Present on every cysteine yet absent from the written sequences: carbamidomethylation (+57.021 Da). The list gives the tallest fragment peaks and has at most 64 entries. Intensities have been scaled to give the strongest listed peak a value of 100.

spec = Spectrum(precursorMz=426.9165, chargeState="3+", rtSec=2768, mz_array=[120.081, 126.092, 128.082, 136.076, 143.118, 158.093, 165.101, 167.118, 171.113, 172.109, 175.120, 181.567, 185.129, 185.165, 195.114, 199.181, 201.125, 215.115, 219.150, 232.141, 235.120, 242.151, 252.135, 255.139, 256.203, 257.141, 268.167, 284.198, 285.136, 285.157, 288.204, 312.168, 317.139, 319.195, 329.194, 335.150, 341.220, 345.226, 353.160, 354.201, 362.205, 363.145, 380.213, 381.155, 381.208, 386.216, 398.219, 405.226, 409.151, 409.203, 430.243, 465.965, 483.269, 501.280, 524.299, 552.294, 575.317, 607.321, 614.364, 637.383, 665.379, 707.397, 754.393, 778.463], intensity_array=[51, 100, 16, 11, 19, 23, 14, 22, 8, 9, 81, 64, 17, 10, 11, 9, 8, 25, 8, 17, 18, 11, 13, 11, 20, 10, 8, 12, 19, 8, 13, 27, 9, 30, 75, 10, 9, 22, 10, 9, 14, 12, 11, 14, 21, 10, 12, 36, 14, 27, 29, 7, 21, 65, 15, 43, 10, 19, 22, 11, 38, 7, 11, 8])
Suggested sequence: K(ac)PHFIIATPGR
ID confidence: 95%
Runners-up: none
Mods: acetylation on K1; Formula: C60H95N17O14; Calculated monoisotopic mass: 1277.7244 Da; Matched intensity: 60%; Cleavages seen: 9 of 10; Source protein: ATP-dependent RNA helicase DBP8 (DBP8, P38719); Residues the ladder does not order: K1-P2
Marked peaks:
  120.081 imm F
  126.092 imm K(ac)-17
  143.118 a1
  158.093 y1-17
  165.101 y3^2
  175.120 y1
  185.129 IA internal
  215.115 y2-17
  232.141 y2
  235.120 PH internal
  257.141 HF-28 internal
  268.167 b2
  285.136 HF internal
  312.168 y3-17
  329.194 y3
  398.219 HFI internal
  405.226 b3
  430.243 y4
  483.269 y5-18
  501.280 y5
  524.299 b9^2
  552.294 b4
  614.364 y6
  637.383 a5
  665.379 b5
  778.463 b6

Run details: Organism of origin: Saccharomyces cerevisiae. Sample conditions: material: cells; medium: medium lacking leucine and uracil. The protease here was trypsin. Instrument: Orbitrap Eclipse (fragmentation by HCD).